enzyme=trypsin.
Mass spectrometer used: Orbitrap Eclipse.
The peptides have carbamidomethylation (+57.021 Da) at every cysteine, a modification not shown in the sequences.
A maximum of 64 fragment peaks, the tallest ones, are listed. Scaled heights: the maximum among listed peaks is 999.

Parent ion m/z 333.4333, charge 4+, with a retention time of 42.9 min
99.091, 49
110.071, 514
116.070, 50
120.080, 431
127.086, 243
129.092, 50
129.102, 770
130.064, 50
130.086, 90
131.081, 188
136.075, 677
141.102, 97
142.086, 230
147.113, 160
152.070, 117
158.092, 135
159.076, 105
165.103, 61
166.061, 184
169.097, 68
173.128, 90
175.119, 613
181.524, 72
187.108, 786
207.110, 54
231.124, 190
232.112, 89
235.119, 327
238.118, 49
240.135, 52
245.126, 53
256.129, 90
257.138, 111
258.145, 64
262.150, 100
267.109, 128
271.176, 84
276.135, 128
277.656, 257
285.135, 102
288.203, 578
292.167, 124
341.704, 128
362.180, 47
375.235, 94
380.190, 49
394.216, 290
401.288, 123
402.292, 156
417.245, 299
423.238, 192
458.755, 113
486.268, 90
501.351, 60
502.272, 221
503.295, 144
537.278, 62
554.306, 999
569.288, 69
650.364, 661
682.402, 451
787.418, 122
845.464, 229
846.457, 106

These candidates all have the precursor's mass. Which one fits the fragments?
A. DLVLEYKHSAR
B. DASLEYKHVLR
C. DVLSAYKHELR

C
Count of matched b and y ions: 2 for A, 2 for B and 11 for C.

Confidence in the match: 0.99
Peak labels: immonium H = 110.07 | SA-28 internal = 131.08 | immonium Y = 136.08 | y1-17 = 158.09 | SA internal = 159.08 | y1 = 175.12 | a2 = 187.11 | HE internal = 267.11 | y2-17 = 271.18 | y4(2+) = 277.66 | y2 = 288.20 | YK internal = 292.17 | y5(2+) = 341.70 | HEL-18 internal = 362.18 | HEL internal = 380.19 | y3 = 417.25 | y6(2+) = 423.24 | y7(2+) = 458.76 | y8(2+) = 502.27 | y4-17 = 537.28 | y4 = 554.31 | y5 = 682.40 | y6 = 845.46